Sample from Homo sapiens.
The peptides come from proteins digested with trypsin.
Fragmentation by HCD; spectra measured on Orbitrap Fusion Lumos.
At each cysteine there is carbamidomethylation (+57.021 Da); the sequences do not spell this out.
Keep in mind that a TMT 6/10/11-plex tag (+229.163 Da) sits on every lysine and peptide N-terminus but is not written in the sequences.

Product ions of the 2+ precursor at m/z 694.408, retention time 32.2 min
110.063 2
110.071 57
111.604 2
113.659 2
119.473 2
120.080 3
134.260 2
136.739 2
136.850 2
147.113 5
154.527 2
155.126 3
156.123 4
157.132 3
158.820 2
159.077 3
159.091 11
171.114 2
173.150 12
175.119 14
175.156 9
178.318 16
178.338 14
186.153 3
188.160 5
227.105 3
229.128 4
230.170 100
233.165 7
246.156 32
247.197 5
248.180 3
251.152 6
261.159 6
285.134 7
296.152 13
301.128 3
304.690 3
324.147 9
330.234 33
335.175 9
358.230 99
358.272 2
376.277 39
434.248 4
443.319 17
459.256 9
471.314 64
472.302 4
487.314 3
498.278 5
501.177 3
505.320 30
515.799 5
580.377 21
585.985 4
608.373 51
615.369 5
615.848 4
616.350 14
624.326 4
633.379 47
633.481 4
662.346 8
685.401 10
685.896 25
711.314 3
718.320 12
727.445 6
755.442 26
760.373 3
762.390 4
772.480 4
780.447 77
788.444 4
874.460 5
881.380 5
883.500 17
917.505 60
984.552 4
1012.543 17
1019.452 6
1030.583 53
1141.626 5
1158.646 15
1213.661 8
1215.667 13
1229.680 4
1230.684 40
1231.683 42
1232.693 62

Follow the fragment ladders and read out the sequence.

For precursor m/z 694.408 and charge 2+: neutral mass 1386.801 Da.

y ions, from the C-terminus, starting at water plus a proton (19.018):
y1 376.277: +357.259 = K(+229.16)
y2 505.320: +129.043 = E
y3 633.379: +128.059 = Q
y4 780.447: +147.068 = F
y5 917.505: +137.058 = H
y6 1030.583: +113.078 = L/I
The last y ion falls 357.23 short of MH+, which corresponds to Q with the terminal +229.16

b series, read from the N-terminus, beginning at a proton (1.007):
b1 358.230: +357.223 = Q with the terminal +229.16
b2 471.314: +113.084 = L/I
b3 608.373: +137.059 = H
b4 755.442: +147.069 = F
b5 883.500: +128.058 = Q
b6 1012.543: +129.043 = E
Taking water and the last b ion from MH+ leaves 357.26 = K(+229.16)

Result: QLHFQEK, 1386.803 Da (calculated). Caveat: nothing in these steps tells L from I.

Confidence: confident, 99%
Ion assignments: 110.071 is H immonium; 120.080 is F immonium; 230.170 is whole tag; 251.152 is int LH; 285.134 is int HF; 330.234 is a1; 358.230 is b1; 376.277 is y1; 443.319 is a2; 459.256 is y5^2; 471.314 is b2; 505.320 is y2; 515.799 is y6^2; 580.377 is a3; 608.373 is b3; 615.369 is y3-H2O; 616.350 is y3-NH3; 633.379 is y3; 685.401 is parent-H2O^2; 685.896 is parent-NH3^2; 727.445 is a4; 755.442 is b4; 780.447 is y4; 883.500 is b5; 917.505 is y5; 984.552 is a6; 1012.543 is b6; 1030.583 is y6